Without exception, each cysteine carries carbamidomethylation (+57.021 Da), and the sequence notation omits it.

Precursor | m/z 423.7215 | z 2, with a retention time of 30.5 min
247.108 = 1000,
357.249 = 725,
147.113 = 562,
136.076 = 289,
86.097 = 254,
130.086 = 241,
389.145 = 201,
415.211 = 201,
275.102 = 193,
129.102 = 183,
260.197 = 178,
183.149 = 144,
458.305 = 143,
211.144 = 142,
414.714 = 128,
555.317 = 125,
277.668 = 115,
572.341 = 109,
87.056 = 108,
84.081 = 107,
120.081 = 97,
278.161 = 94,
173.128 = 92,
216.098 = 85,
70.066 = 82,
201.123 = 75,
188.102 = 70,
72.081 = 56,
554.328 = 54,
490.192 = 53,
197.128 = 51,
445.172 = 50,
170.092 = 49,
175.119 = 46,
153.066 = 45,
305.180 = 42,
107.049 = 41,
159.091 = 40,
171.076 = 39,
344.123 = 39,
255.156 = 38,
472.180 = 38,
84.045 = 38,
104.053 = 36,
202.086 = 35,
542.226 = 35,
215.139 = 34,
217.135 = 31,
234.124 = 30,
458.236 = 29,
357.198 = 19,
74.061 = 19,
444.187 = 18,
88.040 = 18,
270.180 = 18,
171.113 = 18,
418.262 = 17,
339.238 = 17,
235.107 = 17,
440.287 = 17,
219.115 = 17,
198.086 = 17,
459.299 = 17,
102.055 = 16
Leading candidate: [Gln->pyro-Glu]-QYNTPLK (99%)
Modified residues: cyclisation to pyroglutamate on the N-terminus; Molecular formula: C39H59N9O12; Calculated monoisotopic mass: 845.4283 Da; Error: +0.2 ppm; Share of listed intensity explained: 81%; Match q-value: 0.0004; From protein: PDZ and LIM domain protein Zasp (PSYICH_LOCUS8488, A0A9P0CZ39); Location: 124-130; Taxon: Psylliodes chrysocephalus; Residues the ladder does not order: Q1-Y2
Assignments:
247.108 = 1000 = a2,
357.249 = 725 = y3,
147.113 = 562 = y1,
136.076 = 289 = Y immonium,
86.097 = 254 = L/I immonium,
130.086 = 241 = y1-NH3,
389.145 = 201 = b3,
415.211 = 201 = p-NH3++,
275.102 = 193 = b2,
129.102 = 183 = y1-H2O,
260.197 = 178 = y2,
183.149 = 144 = int. PL-CO,
458.305 = 143 = ?,
211.144 = 142 = int. PL,
414.714 = 128 = p-H2O++,
555.317 = 125 = y5-NH3,
277.668 = 115 = y5-H2O++,
572.341 = 109 = y5,
87.056 = 108 = N immonium,
84.081 = 107 = K-NH3 immonium,
120.081 = 97 = ?,
278.161 = 94 = y5-NH3++,
173.128 = 92 = ?,
216.098 = 85 = int. NT,
70.066 = 82 = P immonium,
201.123 = 75 = ?,
188.102 = 70 = int. NT-CO,
72.081 = 56 = ?,
554.328 = 54 = y5-H2O,
490.192 = 53 = b4,
197.128 = 51 = ?,
445.172 = 50 = ?,
170.092 = 49 = ?,
175.119 = 46 = ?,
153.066 = 45 = ?,
305.180 = 42 = ?,
107.049 = 41 = ?,
159.091 = 40 = ?,
171.076 = 39 = ?,
344.123 = 39 = ?,
255.156 = 38 = ?,
472.180 = 38 = b4-H2O,
84.045 = 38 = a1,
104.053 = 36 = ?,
202.086 = 35 = ?,
542.226 = 35 = ?,
215.139 = 34 = ?,
217.135 = 31 = ?,
234.124 = 30 = ?,
458.236 = 29 = ?,
357.198 = 19 = ?,
74.061 = 19 = T immonium,
444.187 = 18 = ?,
88.040 = 18 = ?,
270.180 = 18 = ?,
171.113 = 18 = ?,
418.262 = 17 = ?,
339.238 = 17 = y3-H2O,
235.107 = 17 = ?,
440.287 = 17 = y4-H2O,
219.115 = 17 = ?,
198.086 = 17 = int. NT-H2O,
459.299 = 17 = ?,
102.055 = 16 = ?

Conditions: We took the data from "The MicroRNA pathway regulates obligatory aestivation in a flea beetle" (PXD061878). Species of origin: Psylliodes chrysocephalus. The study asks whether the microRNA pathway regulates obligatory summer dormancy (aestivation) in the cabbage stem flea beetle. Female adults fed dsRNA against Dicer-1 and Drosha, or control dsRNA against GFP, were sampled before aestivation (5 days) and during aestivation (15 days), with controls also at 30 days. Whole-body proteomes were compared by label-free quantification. Sample conditions: material: whole body, adult females (pool of 4). The proteins underwent trypsin digestion. Precursors were fragmented using HCD; instrument: Q Exactive.